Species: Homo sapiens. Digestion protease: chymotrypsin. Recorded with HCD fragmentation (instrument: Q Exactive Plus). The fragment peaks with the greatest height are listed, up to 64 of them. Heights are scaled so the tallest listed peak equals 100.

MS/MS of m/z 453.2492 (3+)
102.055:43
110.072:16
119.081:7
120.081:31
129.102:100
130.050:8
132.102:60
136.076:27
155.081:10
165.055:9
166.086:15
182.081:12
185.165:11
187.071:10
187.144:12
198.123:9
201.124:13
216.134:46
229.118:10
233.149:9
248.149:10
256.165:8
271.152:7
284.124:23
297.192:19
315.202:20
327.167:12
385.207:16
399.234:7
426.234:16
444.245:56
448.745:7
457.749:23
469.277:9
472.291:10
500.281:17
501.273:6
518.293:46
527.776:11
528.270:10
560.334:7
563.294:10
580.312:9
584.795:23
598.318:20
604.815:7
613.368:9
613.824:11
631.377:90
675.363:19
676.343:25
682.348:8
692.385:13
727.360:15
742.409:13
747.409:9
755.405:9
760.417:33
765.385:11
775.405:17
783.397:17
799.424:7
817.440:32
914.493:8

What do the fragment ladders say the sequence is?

The neutral mass is 1356.726 Da for the 3+ precursor at m/z 453.2492.

From the C-terminus, the y series, with water plus one proton (19.018) as its origin:
y1 132.102: +113.084 = L/I
y2 233.149: +101.047 = T
y4 518.293: +285.144 = maybe E + R, or V + W; order not shown
y5 631.377: +113.084 = L/I
y6 760.417: +129.040 = E
y7 817.440: +57.023 = G
y8 914.493: +97.053 = P
From the final y ion to the whole peptide (MH+): 443.24 = residues not identified by this step

In the b series, reading runs from the N-terminus and begins at a proton (1.007):
b2 216.134: +215.127 = maybe K + S; order not shown
b3 315.202: +99.068 = V
b4 444.245: +129.043 = E
b6 598.318: +154.073 = maybe G + P; order not shown
b7 727.360: +129.042 = E

Result: {215.127}VEPGEL{285.144}TL, incomplete where a mass is shown. L stands for leucine or isoleucine, which have the same mass.

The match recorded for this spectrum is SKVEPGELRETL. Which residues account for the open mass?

SK accounts for the 215.127 gap (calc. 215.127).
RE accounts for the 285.144 gap (calc. 285.144).
Whole peptide: calculated 1356.725 Da, measured 1356.726.

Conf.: 99%
Annotation:
mz,ion
631.377,y5
132.102,y1
444.245,b4
518.293,y4
216.134,b2
102.055,immonium E
760.417,y6
817.440,y7
284.124,internal-EPG
457.749,y8++
598.318,b6
315.202,b3
297.192,b3-H2O
500.281,y4-H2O
426.234,b4-H2O
727.360,b7
742.409,y6-H2O
201.124,internal-VE-CO
613.824,b11++
187.071,internal-GE
229.118,internal-VE
155.081,internal-PG
563.294,b10++
233.149,y2
580.312,b6-H2O
613.368,y5-H2O
198.123,b2-H2O
914.493,y8
682.348,internal-PGELRE
799.424,y7-H2O
448.745,y8-H2O++
399.234,internal-ELR
604.815,b11-H2O++
271.152,b5++